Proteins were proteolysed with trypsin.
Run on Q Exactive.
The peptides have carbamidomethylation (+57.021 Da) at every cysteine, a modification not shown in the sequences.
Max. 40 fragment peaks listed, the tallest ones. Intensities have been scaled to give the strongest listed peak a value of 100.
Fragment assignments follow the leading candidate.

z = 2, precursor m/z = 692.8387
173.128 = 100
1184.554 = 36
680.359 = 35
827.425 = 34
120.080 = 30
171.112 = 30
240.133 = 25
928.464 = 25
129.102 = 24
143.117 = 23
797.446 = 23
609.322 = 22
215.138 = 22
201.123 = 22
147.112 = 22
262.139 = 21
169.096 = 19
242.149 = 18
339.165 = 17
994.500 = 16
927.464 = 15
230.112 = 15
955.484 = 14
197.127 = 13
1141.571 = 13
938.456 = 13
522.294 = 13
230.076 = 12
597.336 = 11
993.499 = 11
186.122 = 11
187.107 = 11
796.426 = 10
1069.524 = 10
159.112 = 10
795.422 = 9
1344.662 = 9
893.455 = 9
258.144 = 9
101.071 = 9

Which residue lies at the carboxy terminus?
That is lysine (K).

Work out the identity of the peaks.
147.112  y1
262.139  y2
522.294  y4
609.322  y5
680.359  y6
827.425  y7
955.484  y8
1184.554  y10
201.123  b2
129.102  y1-H2O
938.456  y8-NH3
173.128  a2
230.076  int. ND
101.071  imm. Q
120.080  imm. F

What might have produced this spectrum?
SLNDQFASFIDK
Confidence: 0.98

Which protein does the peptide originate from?
Keratin 4 (KRT4, A0A8C0NYS3), residues 112 to 123.